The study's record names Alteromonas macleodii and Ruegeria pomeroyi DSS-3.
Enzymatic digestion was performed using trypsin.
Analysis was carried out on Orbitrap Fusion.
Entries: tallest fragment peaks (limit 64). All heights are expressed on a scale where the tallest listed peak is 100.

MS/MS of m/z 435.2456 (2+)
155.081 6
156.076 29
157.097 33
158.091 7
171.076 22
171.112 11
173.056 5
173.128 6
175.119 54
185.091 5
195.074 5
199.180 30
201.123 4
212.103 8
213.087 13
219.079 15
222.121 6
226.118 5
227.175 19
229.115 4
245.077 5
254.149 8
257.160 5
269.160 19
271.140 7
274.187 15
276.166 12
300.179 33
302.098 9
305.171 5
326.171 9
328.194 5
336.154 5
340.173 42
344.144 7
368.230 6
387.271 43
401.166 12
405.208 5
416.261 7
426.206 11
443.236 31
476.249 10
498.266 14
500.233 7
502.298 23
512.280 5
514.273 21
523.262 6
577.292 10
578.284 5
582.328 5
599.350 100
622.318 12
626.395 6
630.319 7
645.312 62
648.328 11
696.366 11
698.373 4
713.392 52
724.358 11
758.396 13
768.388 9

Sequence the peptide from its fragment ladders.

The precursor is at m/z 435.2456, its charge is 2+, and its neutral mass is 868.477 Da.

From the C-terminus, the y series, with water plus one proton (19.018) as its origin:
y1 175.119: +156.101 = R
y2 274.187: +99.068 = V
y3 387.271: +113.084 = L/I
y4 502.298: +115.027 = D
y5 599.350: +97.052 = P
y6 713.392: +114.042 = N
From the last y ion up to MH+: 156.09 = a gap consistent with R, or G + V

b ions, from the N-terminus, starting at a proton (1.007):
b(n) 157.097: +156.090 = a gap consistent with R, or G + V
b(n) 271.140: +114.043 = N

Putting the steps together: [156.090 Da]NPDLVR. This is not a full sequence. Read L as L or I.

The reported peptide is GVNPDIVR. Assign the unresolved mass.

GV accounts for the 156.090 gap (calc. 156.090).
Its calculated mass is 868.477 Da, and the precursor gives 868.477.

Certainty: 99%
Annotation: 175.12 (y1), 274.19 (y2), 387.27 (y3), 502.30 (y4), 599.35 (y5), 300.18 (y5++), 713.39 (y6), 157.10 (b2), 271.14 (b3), 158.09 (y1-NH3), 257.16 (y2-NH3), 582.33 (y5-NH3), 696.37 (y6-NH3), 326.17 (internal PDI)